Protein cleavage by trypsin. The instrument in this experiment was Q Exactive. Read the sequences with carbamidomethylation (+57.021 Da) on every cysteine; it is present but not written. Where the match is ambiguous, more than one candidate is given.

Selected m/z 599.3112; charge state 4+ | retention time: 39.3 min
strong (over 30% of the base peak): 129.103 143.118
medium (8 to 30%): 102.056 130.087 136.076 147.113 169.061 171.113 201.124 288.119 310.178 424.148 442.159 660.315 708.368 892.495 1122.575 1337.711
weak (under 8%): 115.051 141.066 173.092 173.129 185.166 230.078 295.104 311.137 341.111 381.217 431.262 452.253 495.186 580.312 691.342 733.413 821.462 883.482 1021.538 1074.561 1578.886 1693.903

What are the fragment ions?
immonium E = 102.056 | internal-GG = 115.051 | y(1)-H2O = 129.103 | y(1)-NH3 = 130.087 | immonium Y = 136.076 | a(2) = 143.118 | y(1) = 147.113 | b(2) = 171.113 | internal-TA = 173.092 | internal-GGD = 230.078 | internal-DTA = 288.119 | y(2) = 310.178 | y(3) = 381.217 | y(4) = 452.253 | y(5) = 580.312 | y(6)-NH3 = 691.342 | y(6) = 708.368 | y(13)^2+ = 733.413 | y(7) = 821.462 | y(8) = 892.495 | y(9) = 1021.538 | y(10) = 1122.575 | y(12) = 1337.711 | y(14) = 1578.886 | y(15) = 1693.903

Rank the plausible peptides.
AVEGGDTADIKSKTEALQQAAYK [99%]